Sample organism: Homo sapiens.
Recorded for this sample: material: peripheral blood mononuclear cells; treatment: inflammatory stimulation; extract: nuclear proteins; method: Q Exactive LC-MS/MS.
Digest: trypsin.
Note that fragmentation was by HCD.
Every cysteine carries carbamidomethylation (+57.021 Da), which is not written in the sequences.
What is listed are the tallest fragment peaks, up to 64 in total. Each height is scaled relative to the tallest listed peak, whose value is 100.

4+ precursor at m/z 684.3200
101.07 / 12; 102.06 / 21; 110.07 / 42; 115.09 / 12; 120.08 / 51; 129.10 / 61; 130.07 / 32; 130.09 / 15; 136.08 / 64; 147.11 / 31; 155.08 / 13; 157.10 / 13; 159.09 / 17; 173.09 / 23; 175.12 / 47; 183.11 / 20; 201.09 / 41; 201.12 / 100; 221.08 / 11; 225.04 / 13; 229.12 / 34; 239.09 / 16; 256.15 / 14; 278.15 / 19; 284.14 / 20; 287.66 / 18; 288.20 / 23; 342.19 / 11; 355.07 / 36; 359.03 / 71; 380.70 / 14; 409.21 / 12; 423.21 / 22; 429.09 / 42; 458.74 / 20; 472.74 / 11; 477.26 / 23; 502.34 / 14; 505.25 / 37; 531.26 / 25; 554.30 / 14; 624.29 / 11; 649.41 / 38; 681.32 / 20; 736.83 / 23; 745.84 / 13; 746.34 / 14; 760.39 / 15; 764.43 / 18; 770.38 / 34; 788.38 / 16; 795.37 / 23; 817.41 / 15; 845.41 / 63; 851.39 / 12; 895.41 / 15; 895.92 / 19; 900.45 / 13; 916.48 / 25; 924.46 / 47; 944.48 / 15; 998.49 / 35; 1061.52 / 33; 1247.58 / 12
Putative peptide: GRQYPWGVAEVENGEHCDFTILR as its M+1 isotope
Certainty: probable
Other candidates: none
Calculated mass: 2732.2765 Da
Explained intensity: 75%
Backbone bonds with an ion: 16 of 22
Protein match: Septin-7 (SEPTIN7, Q16181)
Location: 264-286
Organism: Homo sapiens
Observed mass: 2733.251 Da (M+1 peak)
Order taken from the database: G1-Q3, P5-W6, A9-E10, G14-E15, T20-I21
Marked peaks:
- 101.07: immonium Q
- 102.06: immonium E
- 110.07: immonium H
- 120.08: immonium F
- 129.10: int. GV-CO
- 136.08: immonium Y
- 157.10: int. GV
- 159.09: immonium W
- 173.09: int. AE-CO
- 175.12: y1
- 201.09: int. AE
- 201.12: int. EV-CO
- 229.12: int. EV
- 256.15: int. PW-CO
- 284.14: int. PW
- 288.20: y2
- 342.19: b3
- 423.21: b7^2+
- 472.74: b8^2+
- 477.26: a4
- 502.34: y4
- 505.25: b4
- 531.26: y8^2+
- 624.29: y10^2+
- 649.41: y5
- 681.32: y11^2+
- 736.83: y12-H2O^2+
- 745.84: y12^2+
- 746.34: y12^2+ 13C
- 760.39: a6
- 764.43: y6
- 770.38: b6-H2O
- 788.38: b6
- 795.37: y13^2+
- 817.41: a7
- 845.41: b7
- 851.39: y14-NH3^2+
- 895.41: y15^2+
- 895.92: y15^2+ 13C
- 916.48: a8
- 924.46: y7
- 944.48: b8
- 998.49: b9-NH3
- 1061.52: y8
- 1247.58: y10